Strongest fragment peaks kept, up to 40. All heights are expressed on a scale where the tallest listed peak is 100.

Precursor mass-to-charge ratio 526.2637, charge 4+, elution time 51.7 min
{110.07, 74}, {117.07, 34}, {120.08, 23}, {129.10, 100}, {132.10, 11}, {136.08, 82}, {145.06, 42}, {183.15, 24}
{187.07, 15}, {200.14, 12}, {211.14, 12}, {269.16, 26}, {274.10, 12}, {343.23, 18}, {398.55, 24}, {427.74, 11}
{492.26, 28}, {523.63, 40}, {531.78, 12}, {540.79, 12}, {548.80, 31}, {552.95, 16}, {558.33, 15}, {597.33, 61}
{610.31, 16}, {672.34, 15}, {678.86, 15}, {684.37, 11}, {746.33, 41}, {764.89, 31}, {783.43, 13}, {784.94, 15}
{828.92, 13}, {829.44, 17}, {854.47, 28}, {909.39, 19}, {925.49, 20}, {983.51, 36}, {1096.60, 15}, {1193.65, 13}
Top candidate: SGETAKGDYPLEAVRMQHL - firm, 99%
Elemental formula: C90H144N26O30S
Precursor error: -0.3 ppm
Explained intensity: 74%
Cleavages seen: 14 of 18
Source protein: Pyruvate kinase PKM (PKM, P14618)
Residues: 362-380
Protein's organism: Homo sapiens
Stretches of unproven order: T4-A5, G7-D8, R15-Q17
Peak labels: immonium H (110.07), a2 (117.07), y1 (132.10), immonium Y (136.08), b2 (145.06), int(PL-CO) (183.15), int(GE) (187.07), int(AK) (200.14), int(PL) (211.14), y2 (269.16), b3 (274.10), y10+++ (398.55), y7++ (427.74), y8++ (492.26), y9++ (548.80), y14+++ (552.95), y10++ (597.33), y16+++ (610.31), y18+++ (672.34), y11++ (678.86), y5 (684.37), b8 (746.33), y13++ (764.89), y6 (783.43), y14++ (828.92), y7 (854.47), b9 (909.39), y8 (983.51), y9 (1096.60), y10 (1193.65)

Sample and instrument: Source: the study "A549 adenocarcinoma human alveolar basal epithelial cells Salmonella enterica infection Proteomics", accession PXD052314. The study covers Escherichia coli and Homo sapiens. The sample: strain: A549; material: cells. Prep note: protease digestion skipped. The measurements used Orbitrap Exploris 480 as the mass spectrometer and HCD for fragmentation.